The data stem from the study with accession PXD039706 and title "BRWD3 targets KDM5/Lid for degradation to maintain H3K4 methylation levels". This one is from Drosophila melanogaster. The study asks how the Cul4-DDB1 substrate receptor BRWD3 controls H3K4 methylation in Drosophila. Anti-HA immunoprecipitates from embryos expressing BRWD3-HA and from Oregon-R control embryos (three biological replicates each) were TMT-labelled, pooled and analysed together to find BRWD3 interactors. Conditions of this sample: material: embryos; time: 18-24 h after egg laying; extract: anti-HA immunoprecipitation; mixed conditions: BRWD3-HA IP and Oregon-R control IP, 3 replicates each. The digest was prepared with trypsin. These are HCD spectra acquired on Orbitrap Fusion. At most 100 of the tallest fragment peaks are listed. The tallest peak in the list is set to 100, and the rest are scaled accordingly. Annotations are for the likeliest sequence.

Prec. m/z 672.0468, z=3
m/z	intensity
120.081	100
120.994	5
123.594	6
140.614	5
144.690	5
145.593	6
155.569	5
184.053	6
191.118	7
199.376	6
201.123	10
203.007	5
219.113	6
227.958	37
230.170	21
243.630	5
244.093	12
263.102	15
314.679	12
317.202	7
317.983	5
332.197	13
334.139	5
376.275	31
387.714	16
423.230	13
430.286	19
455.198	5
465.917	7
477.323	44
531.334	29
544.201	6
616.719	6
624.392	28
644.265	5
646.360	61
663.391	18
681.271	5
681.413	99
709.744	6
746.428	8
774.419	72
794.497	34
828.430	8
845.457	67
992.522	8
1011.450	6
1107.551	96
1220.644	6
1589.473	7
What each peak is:
- y(1)+ +K(tmt), 376.275
- y(2)+ +T, 477.323
- y(3)+ +F, 624.392
- y(4)+ +G, 681.413
- y(5)+ +L, 794.497
- b(1)+ +(tmt)-S, 317.202
- b(2)+ +L, 430.286
- b(3)+ +T, 531.334
- b(4)+ +D, 646.360
- b(5)+ +Q, 774.419
- b(6)+ +A, 845.457
- b(7)+ +F, 992.522
- b(8)+ +D, 1107.551
- b(9)+ +I, 1220.644
- b(6)-NH3+, 828.430
- a(5)+, 746.428
- internal-AF-CO, 191.118
- internal-AF, 219.113
- internal-DQ, 244.093
- internal-FD, 263.102
- internal-AFD, 334.139
- immonium F, 120.081
- tag ion, 230.170
Candidates, best first:
1) (tmt)-SLTDQAFDILGFTK(tmt) (prob. 99%)
PTMs: a TMT 6/10/11-plex tag on the N-terminus and a TMT 6/10/11-plex tag on K14; Chemical formula: C87[13C]8H150N18[15N]2O27; Calculated mass: 2013.1188 Da; Error: -0.1 ppm; Cleavages seen: 13 of 13; Source protein: Myosin heavy chain, muscle (Mhc, P05661); Species: Drosophila melanogaster; Specificity: one end was not made by the enzyme